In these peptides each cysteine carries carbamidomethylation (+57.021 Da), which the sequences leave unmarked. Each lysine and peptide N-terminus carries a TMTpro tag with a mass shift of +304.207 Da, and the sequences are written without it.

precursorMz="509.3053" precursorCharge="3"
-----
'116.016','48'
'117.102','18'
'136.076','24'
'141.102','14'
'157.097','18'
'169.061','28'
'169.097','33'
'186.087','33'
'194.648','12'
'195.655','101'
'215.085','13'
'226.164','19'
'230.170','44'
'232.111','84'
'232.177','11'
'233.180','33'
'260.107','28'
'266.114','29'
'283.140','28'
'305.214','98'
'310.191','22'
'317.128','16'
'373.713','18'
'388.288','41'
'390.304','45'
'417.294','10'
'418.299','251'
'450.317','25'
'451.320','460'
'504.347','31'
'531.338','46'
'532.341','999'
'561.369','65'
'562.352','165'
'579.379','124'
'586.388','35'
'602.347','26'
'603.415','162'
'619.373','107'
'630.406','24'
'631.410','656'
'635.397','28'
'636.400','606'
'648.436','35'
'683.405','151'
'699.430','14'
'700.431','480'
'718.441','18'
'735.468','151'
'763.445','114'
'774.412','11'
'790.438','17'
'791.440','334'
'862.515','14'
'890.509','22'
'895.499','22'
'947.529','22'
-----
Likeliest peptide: INVCVGQK
Match confidence: 99%
Modified residues: only the fixed ones; Precursor error: -0.2 ppm; Backbone bonds with an ion: 7 of 7; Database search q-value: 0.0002; Protein's organism: Rattus norvegicus; Stretches of unproven order: none
Peak labels:
157.097,int VG
186.087,int GQ
226.164,y1++
232.111,int VC-CO
260.107,int VC
305.214,cleaved tag
310.191,y3-NH3++
317.128,int CVG
390.304,a1
418.299,b1
451.320,y1
504.347,a2
532.341,b2
561.369,y2-H2O
562.352,y2-NH3
579.379,y2
603.415,a3
619.373,y3-NH3
631.410,b3
636.400,y3
718.441,y4-NH3
735.468,y4
763.445,a4
774.412,b4-NH3
791.440,b4
862.515,a5
890.509,b5
895.499,y5
947.529,b6

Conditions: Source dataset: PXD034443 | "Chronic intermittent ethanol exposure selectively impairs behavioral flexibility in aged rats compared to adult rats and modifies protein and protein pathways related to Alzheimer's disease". Derived from Rattus norvegicus. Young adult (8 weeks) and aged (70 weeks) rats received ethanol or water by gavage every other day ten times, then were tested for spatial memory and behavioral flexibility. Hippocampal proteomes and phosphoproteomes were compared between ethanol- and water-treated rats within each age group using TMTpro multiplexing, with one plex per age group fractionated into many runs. Recorded for this sample: material: hippocampus; time: aged (70 weeks old at start); tmt mix: ethanol gavage and water gavage rats; fraction: 14. Proteins were digested with trypsin. Acquisition instrument: Q Exactive HF.